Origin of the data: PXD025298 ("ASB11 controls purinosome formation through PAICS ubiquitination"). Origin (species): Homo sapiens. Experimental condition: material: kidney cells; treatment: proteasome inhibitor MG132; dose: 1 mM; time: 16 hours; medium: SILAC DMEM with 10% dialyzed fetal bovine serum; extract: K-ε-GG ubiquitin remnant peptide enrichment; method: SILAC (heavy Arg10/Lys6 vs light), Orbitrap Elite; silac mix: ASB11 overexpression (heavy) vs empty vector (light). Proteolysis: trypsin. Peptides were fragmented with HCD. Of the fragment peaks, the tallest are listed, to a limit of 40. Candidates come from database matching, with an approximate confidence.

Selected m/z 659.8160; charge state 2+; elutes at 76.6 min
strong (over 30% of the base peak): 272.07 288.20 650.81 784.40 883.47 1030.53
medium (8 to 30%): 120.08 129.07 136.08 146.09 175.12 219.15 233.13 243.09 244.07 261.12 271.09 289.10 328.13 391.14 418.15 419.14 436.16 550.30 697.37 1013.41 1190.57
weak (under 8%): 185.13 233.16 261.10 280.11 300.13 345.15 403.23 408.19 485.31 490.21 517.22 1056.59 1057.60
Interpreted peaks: {"120.08": "F immonium", "175.12": "y1", "261.10": "a2", "271.09": "b2-H2O", "272.07": "b2-NH3", "288.20": "y2", "289.10": "b2", "403.23": "y3", "418.15": "b3-H2O", "419.14": "b3-NH3", "436.16": "b3", "517.22": "b4-H2O", "550.30": "y4", "650.81": "prec-H2O++", "697.37": "y5", "784.40": "y6", "883.47": "y7", "1013.41": "b8-H2O", "1030.53": "y8", "1190.57": "y9"}
Assignment: QC[+57.0215]FVSFFDLR, probability 99%
Calculated monoisotopic mass: 1317.6176 Da | Error: -0.1 ppm | Intensity explained: 77% | Backbone bonds with an ion: 9 of 9 | From protein: Eukaryotic translation initiation factor 3 subunit I (EIF3I, Q13347) | Position in protein: 119-128 | Order not shown by the fragments: none